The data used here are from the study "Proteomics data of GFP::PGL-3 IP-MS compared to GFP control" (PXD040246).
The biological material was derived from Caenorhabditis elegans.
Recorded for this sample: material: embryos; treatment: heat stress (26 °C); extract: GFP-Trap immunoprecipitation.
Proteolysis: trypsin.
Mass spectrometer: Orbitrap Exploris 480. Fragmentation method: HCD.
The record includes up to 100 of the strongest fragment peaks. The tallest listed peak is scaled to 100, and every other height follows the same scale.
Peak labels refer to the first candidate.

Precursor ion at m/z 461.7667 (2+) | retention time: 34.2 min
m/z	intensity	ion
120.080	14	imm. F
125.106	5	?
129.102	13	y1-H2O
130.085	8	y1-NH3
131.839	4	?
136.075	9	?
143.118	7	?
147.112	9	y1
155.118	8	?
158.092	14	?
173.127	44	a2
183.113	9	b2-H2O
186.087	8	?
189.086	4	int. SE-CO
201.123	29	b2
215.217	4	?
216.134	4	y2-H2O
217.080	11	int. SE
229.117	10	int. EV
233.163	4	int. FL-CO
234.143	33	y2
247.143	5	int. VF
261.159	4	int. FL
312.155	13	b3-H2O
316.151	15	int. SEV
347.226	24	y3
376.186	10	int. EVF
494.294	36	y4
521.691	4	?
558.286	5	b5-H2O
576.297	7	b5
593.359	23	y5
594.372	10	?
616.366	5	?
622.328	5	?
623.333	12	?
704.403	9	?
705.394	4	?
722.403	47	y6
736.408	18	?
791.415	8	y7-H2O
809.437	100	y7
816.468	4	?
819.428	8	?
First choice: LSEVFLSK (confidence 99%)
PTMs: none | Chemical formula: C43H71N9O13 | Monoisotopic mass: 921.5171 Da | Mass error: +1.9 ppm | Share of listed intensity explained: 78% | Bonds covered: 7 of 7 | Observed mass: 921.519 Da